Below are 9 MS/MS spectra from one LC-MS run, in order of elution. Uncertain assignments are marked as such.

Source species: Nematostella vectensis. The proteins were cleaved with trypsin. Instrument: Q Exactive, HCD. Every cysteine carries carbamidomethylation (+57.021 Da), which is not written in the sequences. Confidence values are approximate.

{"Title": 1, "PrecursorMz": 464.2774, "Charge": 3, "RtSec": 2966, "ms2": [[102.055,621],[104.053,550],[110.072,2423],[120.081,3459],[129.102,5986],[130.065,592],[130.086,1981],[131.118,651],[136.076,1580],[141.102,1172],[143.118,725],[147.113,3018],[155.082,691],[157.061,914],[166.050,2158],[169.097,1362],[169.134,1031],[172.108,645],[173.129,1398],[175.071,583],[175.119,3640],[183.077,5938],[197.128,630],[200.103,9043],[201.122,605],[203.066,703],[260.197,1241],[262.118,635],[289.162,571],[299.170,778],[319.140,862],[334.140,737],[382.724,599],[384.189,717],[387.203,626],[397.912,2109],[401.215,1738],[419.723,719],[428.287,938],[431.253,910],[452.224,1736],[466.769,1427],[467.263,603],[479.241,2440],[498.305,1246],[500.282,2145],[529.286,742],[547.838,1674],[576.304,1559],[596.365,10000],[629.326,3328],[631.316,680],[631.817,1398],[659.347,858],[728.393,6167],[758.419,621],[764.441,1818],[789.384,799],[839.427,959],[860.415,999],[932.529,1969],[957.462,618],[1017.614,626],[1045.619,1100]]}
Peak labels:
| m/z | ion |
|---|---|
| 596.365 | y12^2+ |
| 200.103 | b2 |
| 129.102 | y1-H2O |
| 183.077 | b2-NH3 |
| 147.113 | y1 |
| 397.912 | y12^3+ |
| 130.086 | y1-NH3 |
| 547.838 | y11^2+ |
| 498.305 | y10^2+ |
| 260.197 | y2 |
| 428.287 | y4 |
| 172.108 | a2 |
| 467.263 | b5 |
First choice: AQPVARPATAPALK
Match probability: 98%
Mods: none
Error: +0.8 ppm
Taxon: Nematostella vectensis

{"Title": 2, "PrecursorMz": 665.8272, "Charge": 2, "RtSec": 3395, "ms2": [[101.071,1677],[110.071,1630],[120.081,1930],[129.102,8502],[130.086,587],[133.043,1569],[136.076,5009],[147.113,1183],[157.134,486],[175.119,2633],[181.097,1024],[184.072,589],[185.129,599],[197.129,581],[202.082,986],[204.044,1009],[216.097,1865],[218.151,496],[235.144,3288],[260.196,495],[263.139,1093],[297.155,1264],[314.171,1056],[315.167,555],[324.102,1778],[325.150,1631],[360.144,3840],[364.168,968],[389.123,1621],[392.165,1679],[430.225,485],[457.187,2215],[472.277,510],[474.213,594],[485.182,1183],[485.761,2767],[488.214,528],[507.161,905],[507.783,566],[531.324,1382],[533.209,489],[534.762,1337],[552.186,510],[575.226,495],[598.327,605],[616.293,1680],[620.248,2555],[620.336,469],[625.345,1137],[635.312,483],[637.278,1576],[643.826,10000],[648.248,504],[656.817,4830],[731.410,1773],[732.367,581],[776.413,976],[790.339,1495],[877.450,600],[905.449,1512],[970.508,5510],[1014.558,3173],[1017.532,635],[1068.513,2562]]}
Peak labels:
| m/z | ion |
|---|---|
| 136.076 | immonium Y |
| 656.817 | prec-H2O^2+ |
| 235.144 | a2 |
| 175.119 | y1 |
| 1068.513 | y8 |
| 616.293 | y9^2+ |
| 905.449 | y7 |
| 531.324 | y4 |
| 534.762 | y8^2+ |
| 263.139 | b2 |
| 776.413 | y6 |
First choice: VYYENMDKLR
Match probability: 95%
Mods: none
Error: +0.8 ppm
Taxon: Nematostella vectensis

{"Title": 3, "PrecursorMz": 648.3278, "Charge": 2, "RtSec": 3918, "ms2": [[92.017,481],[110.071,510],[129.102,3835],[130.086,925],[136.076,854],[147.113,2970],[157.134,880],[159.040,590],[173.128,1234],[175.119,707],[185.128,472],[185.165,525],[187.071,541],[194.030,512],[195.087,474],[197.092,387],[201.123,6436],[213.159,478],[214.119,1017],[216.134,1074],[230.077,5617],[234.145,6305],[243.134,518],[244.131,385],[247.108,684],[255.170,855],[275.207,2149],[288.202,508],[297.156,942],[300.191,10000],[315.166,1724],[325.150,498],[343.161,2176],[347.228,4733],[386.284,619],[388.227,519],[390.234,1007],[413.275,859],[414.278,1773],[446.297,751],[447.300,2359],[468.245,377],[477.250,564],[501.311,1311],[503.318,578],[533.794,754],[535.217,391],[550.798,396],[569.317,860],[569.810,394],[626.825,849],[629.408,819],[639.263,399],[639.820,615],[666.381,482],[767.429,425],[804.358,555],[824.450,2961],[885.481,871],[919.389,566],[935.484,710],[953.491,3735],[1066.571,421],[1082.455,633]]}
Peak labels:
| m/z | ion |
|---|---|
| 230.077 | b3 |
| 129.102 | y1-H2O |
| 953.491 | y9 |
| 147.113 | y1 |
| 343.161 | b4 |
| 315.166 | a4 |
| 130.086 | y1-NH3 |
| 533.794 | y10^2+ |
| 935.484 | y9-H2O |
| 639.820 | prec-NH3^2+ |
| 477.250 | y9^2+ |
| 325.150 | b4-H2O |
| 1066.571 | y10 |
| 468.245 | y9-H2O^2+ |
First choice: GGDLFDAISSSVK
Match probability: 45%

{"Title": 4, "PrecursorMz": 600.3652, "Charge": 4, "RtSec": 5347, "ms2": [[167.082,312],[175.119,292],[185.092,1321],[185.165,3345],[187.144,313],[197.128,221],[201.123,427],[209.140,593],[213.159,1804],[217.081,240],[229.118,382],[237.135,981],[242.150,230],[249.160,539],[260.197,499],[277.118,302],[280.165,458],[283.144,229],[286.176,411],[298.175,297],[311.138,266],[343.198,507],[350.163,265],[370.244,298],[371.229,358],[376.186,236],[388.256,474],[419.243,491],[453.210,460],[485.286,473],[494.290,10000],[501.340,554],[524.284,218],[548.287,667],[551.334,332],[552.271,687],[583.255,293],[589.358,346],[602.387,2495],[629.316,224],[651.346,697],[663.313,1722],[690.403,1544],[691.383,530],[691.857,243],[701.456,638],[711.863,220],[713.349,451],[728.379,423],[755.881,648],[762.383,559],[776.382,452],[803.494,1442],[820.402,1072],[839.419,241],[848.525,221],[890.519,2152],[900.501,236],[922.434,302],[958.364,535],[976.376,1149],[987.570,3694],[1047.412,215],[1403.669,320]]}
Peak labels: no assignments
First choice: no confident match
Several fragments fit a peptide of similar m/z: SEVHVVSTPTKDAAEFVTIQLK (4+), giving b2 217.081, y2 260.197, y3 388.256, b4 453.210, y4 501.340, y5 602.387, b6 651.346, y6 701.456, y7 848.525

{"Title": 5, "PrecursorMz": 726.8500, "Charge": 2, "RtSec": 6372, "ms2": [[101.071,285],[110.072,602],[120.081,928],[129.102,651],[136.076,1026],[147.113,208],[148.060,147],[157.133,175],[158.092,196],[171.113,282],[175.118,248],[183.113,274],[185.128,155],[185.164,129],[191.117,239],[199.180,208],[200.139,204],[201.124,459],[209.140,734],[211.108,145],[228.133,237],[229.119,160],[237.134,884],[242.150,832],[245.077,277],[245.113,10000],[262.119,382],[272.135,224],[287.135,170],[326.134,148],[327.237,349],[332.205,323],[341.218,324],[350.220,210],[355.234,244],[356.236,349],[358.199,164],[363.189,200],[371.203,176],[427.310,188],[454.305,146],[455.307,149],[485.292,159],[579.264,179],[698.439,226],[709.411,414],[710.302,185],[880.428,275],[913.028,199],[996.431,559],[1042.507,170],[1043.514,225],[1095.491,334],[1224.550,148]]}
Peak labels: no assignments
First choice: no reliable match

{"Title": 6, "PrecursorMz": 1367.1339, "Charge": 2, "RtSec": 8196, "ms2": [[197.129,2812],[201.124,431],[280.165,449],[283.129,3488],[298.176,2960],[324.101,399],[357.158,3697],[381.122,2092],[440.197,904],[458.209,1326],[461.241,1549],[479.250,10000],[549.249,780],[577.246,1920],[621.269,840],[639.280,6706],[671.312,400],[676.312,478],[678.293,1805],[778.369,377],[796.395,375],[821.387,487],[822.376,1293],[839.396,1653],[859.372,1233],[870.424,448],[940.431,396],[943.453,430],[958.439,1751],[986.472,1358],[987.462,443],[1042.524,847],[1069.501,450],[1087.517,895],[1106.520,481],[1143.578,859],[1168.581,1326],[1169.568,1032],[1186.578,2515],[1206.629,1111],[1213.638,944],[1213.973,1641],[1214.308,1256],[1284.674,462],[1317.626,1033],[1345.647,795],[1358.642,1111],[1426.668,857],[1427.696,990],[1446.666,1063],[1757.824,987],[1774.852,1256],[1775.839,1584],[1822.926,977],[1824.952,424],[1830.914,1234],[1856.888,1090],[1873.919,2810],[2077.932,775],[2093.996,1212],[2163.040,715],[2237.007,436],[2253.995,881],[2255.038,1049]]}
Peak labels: no assignments
First choice: no confident match

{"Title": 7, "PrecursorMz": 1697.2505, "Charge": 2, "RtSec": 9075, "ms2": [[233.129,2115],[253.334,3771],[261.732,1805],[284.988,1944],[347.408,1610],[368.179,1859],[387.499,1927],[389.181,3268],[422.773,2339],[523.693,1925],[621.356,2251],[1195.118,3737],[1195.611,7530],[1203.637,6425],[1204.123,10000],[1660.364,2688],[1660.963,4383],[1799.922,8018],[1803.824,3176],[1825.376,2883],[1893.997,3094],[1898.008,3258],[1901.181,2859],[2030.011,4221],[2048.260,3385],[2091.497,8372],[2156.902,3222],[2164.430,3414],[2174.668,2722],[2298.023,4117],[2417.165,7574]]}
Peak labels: no assignments
First choice: not identified

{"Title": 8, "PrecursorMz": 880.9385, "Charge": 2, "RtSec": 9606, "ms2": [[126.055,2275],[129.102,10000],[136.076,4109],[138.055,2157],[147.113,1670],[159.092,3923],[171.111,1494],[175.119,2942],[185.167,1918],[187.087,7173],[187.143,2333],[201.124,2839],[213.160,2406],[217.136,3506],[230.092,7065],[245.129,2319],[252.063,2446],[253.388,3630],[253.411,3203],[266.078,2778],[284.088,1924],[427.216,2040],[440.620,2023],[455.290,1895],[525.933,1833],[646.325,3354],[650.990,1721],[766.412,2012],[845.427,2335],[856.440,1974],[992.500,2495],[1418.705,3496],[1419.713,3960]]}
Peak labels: no assignments
First choice: no reliable match

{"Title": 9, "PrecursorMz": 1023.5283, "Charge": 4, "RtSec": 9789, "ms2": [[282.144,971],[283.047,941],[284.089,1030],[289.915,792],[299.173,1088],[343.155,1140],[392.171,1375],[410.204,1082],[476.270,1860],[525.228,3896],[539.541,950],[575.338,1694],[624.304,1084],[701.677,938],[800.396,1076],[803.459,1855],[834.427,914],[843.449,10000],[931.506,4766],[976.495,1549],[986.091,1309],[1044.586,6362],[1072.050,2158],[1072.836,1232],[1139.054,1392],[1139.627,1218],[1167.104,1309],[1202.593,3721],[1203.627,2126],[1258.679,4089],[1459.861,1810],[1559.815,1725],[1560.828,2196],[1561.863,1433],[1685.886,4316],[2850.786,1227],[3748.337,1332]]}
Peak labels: no assignments
First choice: no peptide assigned